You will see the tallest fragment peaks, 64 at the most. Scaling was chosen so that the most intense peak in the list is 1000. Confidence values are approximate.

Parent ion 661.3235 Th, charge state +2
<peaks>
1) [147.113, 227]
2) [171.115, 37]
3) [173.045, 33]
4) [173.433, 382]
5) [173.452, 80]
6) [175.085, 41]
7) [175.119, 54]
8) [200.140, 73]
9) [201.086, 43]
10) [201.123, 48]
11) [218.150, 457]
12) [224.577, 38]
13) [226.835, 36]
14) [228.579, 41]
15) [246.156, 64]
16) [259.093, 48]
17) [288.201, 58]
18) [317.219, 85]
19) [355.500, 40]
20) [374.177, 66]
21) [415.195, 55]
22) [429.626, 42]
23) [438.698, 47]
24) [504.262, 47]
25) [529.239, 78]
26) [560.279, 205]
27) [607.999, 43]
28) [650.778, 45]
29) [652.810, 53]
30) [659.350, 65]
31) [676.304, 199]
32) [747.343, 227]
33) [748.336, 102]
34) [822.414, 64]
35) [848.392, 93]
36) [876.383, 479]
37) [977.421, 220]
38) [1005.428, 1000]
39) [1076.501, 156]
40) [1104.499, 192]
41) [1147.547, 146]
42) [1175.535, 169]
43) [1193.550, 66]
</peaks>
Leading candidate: REENFAEEVAK (prob. 99%)
Mods: none | Monoisotopic mass: 1320.6310 Da | Precursor error: +1.1 ppm
Fragment annotation:
y1	147.113
VA internal	171.115
y2-H2O	200.140
AE internal	201.086
y2-NH3	201.123
y2	218.150
EE internal	259.093
y3	317.219
b6++	374.177
b3	415.195
b7++	438.698
b4	529.239
precursor-NH3++	652.810
b5	676.304
b6	747.343
a7	848.392
b7	876.383
b8	1005.428
a9	1076.501
b9	1104.499
a10	1147.547
b10	1175.535

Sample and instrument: This sample is of Clostridioides difficile 630 origin. Recorded for this sample: strain: 630; material: cell lysate; extract: RNA-bait pull-down eluate (streptavidin beads). Digestion protease: trypsin. Fragmentation: HCD; instrument: Orbitrap Fusion.